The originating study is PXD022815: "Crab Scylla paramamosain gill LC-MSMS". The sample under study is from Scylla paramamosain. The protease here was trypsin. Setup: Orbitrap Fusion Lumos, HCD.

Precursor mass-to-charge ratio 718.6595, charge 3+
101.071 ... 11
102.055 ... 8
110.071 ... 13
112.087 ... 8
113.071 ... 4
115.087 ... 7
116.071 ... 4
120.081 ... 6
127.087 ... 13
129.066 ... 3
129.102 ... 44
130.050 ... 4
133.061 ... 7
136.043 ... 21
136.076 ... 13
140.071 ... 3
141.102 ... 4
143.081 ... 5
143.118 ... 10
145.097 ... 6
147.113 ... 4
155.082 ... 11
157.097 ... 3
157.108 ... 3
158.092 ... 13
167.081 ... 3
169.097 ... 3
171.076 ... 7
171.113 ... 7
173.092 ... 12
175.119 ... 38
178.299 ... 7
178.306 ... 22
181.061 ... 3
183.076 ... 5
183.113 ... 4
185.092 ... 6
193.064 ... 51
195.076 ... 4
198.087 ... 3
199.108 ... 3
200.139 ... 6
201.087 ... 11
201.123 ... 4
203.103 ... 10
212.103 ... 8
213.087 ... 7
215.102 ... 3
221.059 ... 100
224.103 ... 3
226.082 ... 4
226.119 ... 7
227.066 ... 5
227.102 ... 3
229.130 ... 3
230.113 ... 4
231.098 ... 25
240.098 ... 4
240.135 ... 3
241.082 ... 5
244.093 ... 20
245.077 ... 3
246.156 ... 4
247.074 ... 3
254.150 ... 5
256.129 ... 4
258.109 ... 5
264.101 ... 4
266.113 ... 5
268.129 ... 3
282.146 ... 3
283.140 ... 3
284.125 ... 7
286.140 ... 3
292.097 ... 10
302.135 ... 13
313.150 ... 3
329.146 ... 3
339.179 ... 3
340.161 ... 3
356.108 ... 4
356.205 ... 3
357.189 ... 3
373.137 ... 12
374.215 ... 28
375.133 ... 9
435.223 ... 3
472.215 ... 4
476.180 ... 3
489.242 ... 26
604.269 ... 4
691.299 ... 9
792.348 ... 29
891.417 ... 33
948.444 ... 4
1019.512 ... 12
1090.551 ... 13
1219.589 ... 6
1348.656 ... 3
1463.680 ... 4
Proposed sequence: M[Dioxidation]GATEAVDQEAKVTSDDQAR (confidence 85%); another sequence or form (confidence 15%)
Mods: dioxidation on M1
Molecular formula: C84H140N26O38S
Theoretical neutral mass: 2152.9543 Da
Explained intensity: 70%
Cleavages seen: 13 of 19
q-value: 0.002
Organism: Scylla paramamosain
Precursor neutral mass: 2152.957 Da
Order not shown by the fragments: M1-G2, T4-Q9
Peak labels:
ion	m/z
immonium Q	101.07
immonium E	102.06
immonium R-NH3	112.09
int(GA)	129.07
a(1)	136.04
int(AV-CO)	143.12
int(AT-CO)	145.10
int(AT-H2O)	155.08
y(1)-H2O	157.11
y(1)-NH3	158.09
int(AV)	171.11
int(AT)	173.09
y(1)	175.12
int(EA-H2O)	183.08
int(VT-H2O)	183.11
a(2)	193.06
int(AK)	200.14
int(EA)	201.09
int(VT)	201.12
int(TE-CO)	203.10
int(GAT-H2O)	212.10
int(TE-H2O)	213.09
int(VD)	215.10
b(2)	221.06
y(2)-NH3	229.13
int(GAT)	230.11
int(TE)	231.10
int(QE-H2O)	240.10
int(DQ)	244.09
y(2)	246.16
int(QE)	258.11
a(3)	264.10
int(ATE-H2O)	284.13
int(AVD)	286.14
b(3)	292.10
int(ATE)	302.14
int(QEA)	329.15
y(3)-H2O	356.21
y(3)-NH3	357.19
int(DQE)	373.14
y(3)	374.22
b(4)-H2O	375.13
y(4)-NH3	472.22
y(4)	489.24
y(5)	604.27
y(6)	691.30
y(7)	792.35
y(8)	891.42
y(9)	1019.51
y(10)	1090.55
y(11)	1219.59
b(14)	1463.68